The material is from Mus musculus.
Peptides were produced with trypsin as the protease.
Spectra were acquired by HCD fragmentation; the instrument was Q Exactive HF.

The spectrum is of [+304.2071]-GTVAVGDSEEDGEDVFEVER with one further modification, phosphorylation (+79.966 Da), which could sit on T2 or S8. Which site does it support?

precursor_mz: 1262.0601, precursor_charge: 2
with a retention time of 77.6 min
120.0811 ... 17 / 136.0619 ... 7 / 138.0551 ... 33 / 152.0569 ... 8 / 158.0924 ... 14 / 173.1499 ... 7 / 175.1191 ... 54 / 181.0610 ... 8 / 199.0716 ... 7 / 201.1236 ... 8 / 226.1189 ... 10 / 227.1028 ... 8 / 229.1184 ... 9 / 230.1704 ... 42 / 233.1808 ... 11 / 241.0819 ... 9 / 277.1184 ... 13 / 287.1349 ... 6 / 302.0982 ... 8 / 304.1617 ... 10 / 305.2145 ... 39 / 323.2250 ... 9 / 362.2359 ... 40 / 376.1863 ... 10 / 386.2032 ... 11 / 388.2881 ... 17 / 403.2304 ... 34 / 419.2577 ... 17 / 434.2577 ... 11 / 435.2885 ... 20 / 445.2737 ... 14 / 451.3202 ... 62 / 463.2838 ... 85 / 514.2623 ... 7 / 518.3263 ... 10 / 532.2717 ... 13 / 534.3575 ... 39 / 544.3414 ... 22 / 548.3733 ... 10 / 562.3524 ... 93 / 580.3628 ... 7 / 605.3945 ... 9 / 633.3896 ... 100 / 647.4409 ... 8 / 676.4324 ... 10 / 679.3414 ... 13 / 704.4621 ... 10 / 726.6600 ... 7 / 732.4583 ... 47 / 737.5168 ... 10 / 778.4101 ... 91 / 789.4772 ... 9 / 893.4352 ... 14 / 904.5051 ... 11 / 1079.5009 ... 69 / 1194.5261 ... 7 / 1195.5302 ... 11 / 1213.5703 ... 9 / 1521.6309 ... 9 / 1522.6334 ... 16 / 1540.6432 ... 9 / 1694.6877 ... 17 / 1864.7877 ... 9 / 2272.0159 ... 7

The modified site is S8, giving [+304.2071]-GTVAVGDS[+79.9663]EEDGEDVFEVER. When tested against b2 at 463.2838, b3 at 562.3524 and b4 at 633.3896, the placement at S8 holds and the placement at T2 does not.

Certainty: 0.99
Fragment annotation:
120.0811 imm(F)
158.0924 y1-NH3
175.1191 y1
201.1236 int(TV)
229.1184 int(EV)
277.1184 int(FE)
287.1349 y2-NH3
302.0982 int(EDG)
304.1617 y2
305.2145 intact tag
362.2359 b1
376.1863 int(VFE)
386.2032 y3-NH3
403.2304 y3
435.2885 a2
445.2737 b2-H2O
463.2838 b2
514.2623 y4-H2O
532.2717 y4
534.3575 a3
544.3414 b3-H2O
562.3524 b3
605.3945 a4
633.3896 b4
679.3414 y5
704.4621 a5
732.4583 b5
778.4101 y6
789.4772 b6
893.4352 y7
904.5051 b7
1079.5009 y9
1194.5261 y10
1521.6309 y13-H3PO4
1522.6334 y13-H3PO4 iso1